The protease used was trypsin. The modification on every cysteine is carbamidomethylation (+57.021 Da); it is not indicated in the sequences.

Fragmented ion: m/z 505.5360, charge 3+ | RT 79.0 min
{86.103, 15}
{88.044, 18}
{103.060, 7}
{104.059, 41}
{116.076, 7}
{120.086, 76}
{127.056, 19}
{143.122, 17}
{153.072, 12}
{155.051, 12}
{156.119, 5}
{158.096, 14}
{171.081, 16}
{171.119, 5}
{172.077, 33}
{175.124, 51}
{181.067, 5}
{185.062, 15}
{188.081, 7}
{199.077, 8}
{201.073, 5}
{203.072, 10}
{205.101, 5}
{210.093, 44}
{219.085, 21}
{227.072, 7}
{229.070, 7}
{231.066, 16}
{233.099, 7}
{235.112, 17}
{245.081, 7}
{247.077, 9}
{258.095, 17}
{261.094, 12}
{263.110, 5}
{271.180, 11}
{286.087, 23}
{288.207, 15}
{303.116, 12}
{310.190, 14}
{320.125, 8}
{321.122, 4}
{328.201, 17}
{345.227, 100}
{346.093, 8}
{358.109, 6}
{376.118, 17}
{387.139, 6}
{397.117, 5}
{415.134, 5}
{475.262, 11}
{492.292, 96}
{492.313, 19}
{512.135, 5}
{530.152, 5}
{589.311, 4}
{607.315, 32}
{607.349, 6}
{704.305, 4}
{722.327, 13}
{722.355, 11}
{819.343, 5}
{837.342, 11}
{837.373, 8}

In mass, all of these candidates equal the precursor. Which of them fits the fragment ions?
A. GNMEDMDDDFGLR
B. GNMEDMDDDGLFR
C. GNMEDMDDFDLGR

A; GNMEDMDDDFGLR. Ion matches (b and y): 9 for A, 7 for B and 7 for C.

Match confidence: 0.99
Fragment matches: 155.051 is b2-NH3, 158.096 is y1-NH3, 172.077 is b2, 175.124 is y1, 203.072 is int. DD-CO, 205.101 is int. FG, 219.085 is int. DM-CO, 227.072 is int. ED-H2O, 231.066 is int. DD, 233.099 is int. ME-CO, 235.112 is int. DF-CO, 245.081 is int. ED, 247.077 is int. DM, 261.094 is int. ME, 263.110 is int. DF, 271.180 is y2-NH3, 286.087 is b3-NH3, 288.207 is y2, 303.116 is b3, 320.125 is int. DFG, 328.201 is y3-NH3, 345.227 is y3, 346.093 is int. DDD, 358.109 is int. MED-H2O, 376.118 is int. MED, 415.134 is b4-NH3, 475.262 is y4-NH3, 492.292 is y4, 530.152 is b5-NH3, 589.311 is y5-H2O, 607.315 is y5, 722.355 is y6, 819.343 is y7-H2O, 837.373 is y7